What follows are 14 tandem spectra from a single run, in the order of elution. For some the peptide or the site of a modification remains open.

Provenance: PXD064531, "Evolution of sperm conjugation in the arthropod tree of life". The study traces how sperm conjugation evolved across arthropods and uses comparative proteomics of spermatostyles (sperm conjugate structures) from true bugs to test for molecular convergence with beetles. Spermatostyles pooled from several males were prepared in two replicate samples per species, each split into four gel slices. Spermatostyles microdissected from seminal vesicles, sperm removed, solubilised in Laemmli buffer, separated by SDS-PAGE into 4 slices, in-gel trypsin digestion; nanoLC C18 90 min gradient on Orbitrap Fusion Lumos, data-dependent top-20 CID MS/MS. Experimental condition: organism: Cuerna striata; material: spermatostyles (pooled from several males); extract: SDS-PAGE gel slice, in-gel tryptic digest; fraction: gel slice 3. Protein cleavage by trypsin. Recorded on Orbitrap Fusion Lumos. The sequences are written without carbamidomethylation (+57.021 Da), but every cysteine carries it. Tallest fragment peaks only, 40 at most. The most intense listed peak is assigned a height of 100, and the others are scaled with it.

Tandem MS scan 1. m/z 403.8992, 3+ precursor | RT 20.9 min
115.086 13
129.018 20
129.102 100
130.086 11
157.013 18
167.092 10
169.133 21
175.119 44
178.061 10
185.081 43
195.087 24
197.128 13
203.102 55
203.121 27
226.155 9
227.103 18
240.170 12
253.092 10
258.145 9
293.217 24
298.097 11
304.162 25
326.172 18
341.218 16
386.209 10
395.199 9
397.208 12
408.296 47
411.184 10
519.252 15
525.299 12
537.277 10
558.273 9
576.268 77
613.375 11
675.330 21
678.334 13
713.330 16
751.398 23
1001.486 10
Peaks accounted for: nothing assigned
Best match: unidentified

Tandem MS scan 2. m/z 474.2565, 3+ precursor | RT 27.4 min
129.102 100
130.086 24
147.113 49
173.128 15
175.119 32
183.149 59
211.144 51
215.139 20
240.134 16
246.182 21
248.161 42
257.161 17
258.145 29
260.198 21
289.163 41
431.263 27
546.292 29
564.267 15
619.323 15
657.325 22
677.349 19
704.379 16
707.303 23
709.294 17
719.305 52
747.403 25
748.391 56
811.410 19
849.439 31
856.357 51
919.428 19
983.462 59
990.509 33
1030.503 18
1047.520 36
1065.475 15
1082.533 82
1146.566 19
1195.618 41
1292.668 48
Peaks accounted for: nothing assigned
Best match: unassigned

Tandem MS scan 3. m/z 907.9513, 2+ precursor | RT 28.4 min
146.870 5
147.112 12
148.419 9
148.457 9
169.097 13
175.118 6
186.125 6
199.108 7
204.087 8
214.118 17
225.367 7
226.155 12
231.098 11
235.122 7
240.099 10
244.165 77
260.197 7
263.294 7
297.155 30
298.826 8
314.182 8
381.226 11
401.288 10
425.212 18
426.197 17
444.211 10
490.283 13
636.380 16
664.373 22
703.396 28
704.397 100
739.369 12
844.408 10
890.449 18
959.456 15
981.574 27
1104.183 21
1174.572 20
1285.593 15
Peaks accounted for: nothing assigned
Best match: none found

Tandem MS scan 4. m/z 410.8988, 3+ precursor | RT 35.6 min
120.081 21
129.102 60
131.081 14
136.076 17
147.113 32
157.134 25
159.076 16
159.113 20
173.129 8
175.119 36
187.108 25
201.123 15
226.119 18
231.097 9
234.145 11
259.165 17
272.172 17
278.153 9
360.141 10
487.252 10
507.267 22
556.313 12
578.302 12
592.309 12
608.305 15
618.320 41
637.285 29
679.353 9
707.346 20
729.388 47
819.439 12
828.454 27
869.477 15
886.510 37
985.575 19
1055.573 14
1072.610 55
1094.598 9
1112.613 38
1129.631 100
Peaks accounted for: nothing assigned
Best match: no confident match

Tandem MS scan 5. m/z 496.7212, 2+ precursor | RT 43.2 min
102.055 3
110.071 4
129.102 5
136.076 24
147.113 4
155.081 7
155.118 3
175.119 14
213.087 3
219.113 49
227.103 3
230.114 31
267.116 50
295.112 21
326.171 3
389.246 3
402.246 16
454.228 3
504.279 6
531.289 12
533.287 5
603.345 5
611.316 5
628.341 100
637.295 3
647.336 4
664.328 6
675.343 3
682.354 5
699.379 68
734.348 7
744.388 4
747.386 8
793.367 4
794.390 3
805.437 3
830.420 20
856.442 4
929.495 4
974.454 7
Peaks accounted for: y1 +R = 175.12; y5 = 637.30; y6 +P = 734.35; a1 = 102.06
Best match: EEPDAEFR
Estimated confidence: low
Probable co-eluting peptide: QAEMMINR [z=2] - y3 = 402.25; y4 = 533.29; y5 = 664.33; y6 = 793.37

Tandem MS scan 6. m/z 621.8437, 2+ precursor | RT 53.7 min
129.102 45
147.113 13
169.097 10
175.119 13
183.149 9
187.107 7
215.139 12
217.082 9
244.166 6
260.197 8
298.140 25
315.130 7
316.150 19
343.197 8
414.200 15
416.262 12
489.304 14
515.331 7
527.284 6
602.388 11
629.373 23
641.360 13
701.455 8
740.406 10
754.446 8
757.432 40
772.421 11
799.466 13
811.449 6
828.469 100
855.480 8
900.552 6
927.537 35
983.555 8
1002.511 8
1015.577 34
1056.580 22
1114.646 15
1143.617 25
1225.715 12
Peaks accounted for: nothing assigned
Best match: none found
Some peaks fit a peptide that may have been co-isolated: KVDAQVLTQIK [z=2] - y1 = 147.11; y2 = 260.20; b3 = 343.20; y4 = 489.30; y5 = 602.39; b6 = 641.36; y6 = 701.46; b7 = 754.45; y8 = 900.55; b9 = 983.56; y9 = 1015.58; y10 = 1114.65

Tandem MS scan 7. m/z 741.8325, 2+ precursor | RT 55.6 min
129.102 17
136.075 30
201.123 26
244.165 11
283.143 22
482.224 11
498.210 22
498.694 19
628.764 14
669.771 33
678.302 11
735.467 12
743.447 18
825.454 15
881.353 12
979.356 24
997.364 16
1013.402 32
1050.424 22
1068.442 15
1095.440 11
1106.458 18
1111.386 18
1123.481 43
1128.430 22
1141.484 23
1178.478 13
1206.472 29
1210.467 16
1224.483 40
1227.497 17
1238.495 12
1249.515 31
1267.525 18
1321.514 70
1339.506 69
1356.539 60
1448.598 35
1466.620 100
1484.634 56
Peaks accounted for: y5 = 678.30; y1-H2O = 129.10; a2 = 283.14; immonium Y = 136.08
Best match: FYEEVHELECK
Estimated confidence: low

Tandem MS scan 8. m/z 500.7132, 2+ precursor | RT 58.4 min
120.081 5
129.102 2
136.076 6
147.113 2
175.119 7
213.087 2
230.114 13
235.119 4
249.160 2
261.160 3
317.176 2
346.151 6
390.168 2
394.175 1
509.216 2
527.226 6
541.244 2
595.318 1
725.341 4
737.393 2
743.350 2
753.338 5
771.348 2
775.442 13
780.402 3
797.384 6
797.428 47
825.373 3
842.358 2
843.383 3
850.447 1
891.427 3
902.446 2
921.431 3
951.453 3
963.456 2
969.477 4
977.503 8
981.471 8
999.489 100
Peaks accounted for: y1 +K = 147.11; y3 +CS = 394.18; y4 +F = 541.24; y6 +DW = 842.36; y1-H2O = 129.10; immonium F = 120.08
Best match: SADWFCSK
Estimated confidence: moderate

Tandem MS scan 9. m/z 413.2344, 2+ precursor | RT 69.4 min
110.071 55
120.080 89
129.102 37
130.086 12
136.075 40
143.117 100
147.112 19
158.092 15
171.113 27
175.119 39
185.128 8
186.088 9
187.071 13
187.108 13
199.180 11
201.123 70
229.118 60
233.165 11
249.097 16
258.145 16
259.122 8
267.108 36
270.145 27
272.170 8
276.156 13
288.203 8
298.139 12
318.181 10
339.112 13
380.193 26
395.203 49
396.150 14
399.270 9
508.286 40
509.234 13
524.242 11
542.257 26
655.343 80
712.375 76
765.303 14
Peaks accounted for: y1 +R = 175.12; y3 +YG = 395.20; y4 +L = 508.29; y6 +GF = 712.38; b2 +LG = 171.11; b3 +F = 318.18; y1-NH3 = 158.09; a2 = 143.12; immonium F = 120.08; immonium Y = 136.08
Best match: LGFLYGR
Estimated confidence: moderate

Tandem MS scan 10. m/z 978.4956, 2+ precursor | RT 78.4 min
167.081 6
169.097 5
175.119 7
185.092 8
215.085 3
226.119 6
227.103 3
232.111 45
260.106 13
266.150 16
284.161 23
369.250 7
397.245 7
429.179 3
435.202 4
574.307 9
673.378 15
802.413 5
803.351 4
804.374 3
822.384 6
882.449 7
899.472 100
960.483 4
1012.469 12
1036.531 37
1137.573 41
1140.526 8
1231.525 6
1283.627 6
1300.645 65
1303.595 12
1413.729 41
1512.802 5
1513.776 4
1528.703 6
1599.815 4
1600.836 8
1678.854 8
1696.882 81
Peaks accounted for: nothing assigned
Best match: unidentified

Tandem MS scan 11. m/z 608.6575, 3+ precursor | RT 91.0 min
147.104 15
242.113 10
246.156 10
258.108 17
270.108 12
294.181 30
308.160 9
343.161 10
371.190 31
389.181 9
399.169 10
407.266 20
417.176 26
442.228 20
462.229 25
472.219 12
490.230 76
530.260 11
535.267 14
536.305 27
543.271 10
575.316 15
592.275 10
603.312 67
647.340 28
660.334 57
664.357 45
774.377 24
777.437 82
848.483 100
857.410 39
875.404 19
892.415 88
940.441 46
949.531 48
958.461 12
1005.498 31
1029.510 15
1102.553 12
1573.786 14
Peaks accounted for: nothing assigned
Best match: no reliable match

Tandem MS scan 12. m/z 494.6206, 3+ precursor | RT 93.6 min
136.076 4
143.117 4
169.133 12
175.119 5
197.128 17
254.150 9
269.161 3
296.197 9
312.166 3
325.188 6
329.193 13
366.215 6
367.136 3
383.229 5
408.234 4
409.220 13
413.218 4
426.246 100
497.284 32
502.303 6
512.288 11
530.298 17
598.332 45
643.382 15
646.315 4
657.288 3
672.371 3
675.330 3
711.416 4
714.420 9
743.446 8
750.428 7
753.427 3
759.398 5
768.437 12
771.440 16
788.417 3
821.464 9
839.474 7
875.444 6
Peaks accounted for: y1 +R = 175.12; y3 +PG = 329.19; y4 +P = 426.25; y5 +A = 497.28; y6 +T = 598.33; y7 +L = 711.42; y8 +G = 768.44; y9 +A = 839.47; b2 +PV = 197.13; b3 +V = 296.20; b4 +S = 383.23; b5 +F = 530.30; b6 +I = 643.38; b7 +A = 714.42; b8 +G = 771.44; y3-NH3 = 312.17; y4-H2O = 408.23; y4-NH3 = 409.22; y8-H2O = 750.43; y9-H2O = 821.46; b5-H2O = 512.29; b8-H2O = 753.43; a2 = 169.13; a5 = 502.30; a8 = 743.45
Best match: PVVSFIAGLTAPPGR
Estimated confidence: high

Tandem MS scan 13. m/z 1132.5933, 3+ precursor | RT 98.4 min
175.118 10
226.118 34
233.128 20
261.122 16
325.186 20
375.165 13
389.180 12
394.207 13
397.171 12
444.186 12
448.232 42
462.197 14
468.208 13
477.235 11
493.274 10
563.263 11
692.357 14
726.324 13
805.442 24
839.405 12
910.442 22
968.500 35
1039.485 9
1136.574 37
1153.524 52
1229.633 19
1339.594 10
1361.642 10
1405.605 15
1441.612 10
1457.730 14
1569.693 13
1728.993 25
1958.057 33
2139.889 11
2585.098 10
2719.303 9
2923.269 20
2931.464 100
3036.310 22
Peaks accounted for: nothing assigned
Best match: unknown

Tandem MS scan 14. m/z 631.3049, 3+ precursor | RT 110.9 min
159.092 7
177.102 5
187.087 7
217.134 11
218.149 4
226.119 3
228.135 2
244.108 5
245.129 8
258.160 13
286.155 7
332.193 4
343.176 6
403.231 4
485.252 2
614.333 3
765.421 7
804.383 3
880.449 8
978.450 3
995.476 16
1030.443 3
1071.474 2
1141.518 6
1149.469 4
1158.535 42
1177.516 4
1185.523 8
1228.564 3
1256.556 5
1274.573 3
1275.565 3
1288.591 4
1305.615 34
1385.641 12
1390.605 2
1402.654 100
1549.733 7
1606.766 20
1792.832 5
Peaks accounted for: nothing assigned
Best match: unknown